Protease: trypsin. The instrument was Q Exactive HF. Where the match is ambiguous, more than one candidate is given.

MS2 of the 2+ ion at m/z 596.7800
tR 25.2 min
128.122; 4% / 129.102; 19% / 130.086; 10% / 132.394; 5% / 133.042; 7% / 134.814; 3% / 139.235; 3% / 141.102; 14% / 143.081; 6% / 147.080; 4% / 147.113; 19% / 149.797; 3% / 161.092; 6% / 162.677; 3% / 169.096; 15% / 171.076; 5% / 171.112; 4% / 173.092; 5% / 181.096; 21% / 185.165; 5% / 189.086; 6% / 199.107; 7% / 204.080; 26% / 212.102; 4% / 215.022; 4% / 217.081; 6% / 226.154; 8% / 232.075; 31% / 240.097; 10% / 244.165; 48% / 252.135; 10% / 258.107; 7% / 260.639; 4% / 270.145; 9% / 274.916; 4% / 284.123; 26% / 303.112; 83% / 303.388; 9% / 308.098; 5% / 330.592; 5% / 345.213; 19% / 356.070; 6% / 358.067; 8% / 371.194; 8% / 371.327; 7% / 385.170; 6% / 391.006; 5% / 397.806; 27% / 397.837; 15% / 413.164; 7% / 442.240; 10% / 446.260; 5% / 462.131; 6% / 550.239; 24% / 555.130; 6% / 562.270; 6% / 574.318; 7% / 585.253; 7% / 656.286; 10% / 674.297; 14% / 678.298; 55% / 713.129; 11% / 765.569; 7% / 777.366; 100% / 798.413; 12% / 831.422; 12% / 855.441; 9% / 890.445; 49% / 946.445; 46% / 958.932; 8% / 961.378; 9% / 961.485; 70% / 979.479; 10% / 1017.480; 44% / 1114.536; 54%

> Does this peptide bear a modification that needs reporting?
Yes. The peptide carries the following: carbamidomethylation on C1 and carbamidomethylation on C9.

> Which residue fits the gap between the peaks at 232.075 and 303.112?
Observed 71.037, residue mass 71.037, matched to alanine (A).

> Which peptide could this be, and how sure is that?
C(cam)AALVQQSC(cam)R (99%)

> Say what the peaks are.
133.042 a1; 204.080 a2; 232.075 b2; 303.112 b3; 550.239 y4; 678.298 y5; 777.366 y6; 890.445 y7; 961.485 y8
Likely also present: TSSEPTAPADEQQTTPK/3 at m/z 596.61, with 147.113 y1; 189.086 b2; 244.165 y2; 345.213 y3; 446.260 y4; 574.318 y5; 674.297 b7; 831.422 y7; 946.445 y8; 1017.480 y9; 1114.536 y10